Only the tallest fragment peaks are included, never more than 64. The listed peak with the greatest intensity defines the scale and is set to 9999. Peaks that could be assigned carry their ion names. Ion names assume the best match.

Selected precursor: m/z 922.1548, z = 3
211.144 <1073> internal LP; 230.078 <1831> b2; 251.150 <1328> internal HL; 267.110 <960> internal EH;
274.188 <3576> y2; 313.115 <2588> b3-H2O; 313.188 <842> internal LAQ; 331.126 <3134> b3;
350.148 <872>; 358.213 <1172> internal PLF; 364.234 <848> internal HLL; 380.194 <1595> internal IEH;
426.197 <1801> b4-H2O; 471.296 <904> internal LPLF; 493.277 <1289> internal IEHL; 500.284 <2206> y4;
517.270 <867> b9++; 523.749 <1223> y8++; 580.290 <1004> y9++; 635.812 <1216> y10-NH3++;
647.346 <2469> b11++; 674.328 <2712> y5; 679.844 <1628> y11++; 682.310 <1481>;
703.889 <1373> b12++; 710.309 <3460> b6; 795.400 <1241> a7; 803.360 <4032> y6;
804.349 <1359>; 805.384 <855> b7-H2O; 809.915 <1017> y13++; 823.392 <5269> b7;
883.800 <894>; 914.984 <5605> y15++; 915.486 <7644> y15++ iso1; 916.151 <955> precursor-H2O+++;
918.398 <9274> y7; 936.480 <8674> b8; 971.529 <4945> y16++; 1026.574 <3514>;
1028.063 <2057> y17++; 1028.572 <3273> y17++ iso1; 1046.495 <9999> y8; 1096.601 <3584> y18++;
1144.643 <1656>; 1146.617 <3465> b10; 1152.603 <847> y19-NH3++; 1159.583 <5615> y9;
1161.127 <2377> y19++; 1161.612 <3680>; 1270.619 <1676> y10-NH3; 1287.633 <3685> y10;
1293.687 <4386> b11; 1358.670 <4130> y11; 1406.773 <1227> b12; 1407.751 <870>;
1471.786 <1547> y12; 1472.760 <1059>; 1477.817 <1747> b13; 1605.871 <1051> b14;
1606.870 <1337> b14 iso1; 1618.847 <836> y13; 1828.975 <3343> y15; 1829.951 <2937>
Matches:
- DNTIEHLLPLFLAQLKDEC[Propionamide]PEVR | fairly high
Molecular formula: C123H198N32O38S
Calculated monoisotopic mass: 2763.4266 Da
Mass error: +5.8 ppm
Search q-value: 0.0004
Protein match: Serine/threonine-protein phosphatase 2A 65 kDa regulatory subunit A alpha isoform (PPP2R1A, P30153)
Location: 359-381
Species: Homo sapiens
Stretches of unproven order: D1-N2, P20-E21, V22-R23

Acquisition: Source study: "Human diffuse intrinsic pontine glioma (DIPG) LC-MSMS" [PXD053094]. organism=Homo sapiens. Experimental condition: material: anti-Flag immunoprecipitate from whole-cell lysate; extract: Flag affinity pull-down, SDS-PAGE gel bands. Digestion: trypsin. The measurements used Q Exactive HF as the mass spectrometer and HCD for fragmentation.